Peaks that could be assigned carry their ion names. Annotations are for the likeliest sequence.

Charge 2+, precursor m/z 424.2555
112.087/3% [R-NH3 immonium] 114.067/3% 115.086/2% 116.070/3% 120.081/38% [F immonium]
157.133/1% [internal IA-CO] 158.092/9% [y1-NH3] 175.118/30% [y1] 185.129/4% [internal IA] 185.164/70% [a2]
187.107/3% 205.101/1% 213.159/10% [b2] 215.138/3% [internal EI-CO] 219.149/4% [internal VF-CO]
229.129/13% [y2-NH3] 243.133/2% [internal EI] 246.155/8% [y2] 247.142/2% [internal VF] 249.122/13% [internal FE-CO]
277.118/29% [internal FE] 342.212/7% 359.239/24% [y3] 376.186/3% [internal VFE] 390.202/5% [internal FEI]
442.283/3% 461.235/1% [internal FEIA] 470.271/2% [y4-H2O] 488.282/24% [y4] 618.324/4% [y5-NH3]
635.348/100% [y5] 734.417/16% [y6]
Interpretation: LVFEIAR, 0.65; IVFEIAR, 0.30
Observed mass: 846.496 Da

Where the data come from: Peptides were produced with trypsin as the protease. Measured on Q Exactive.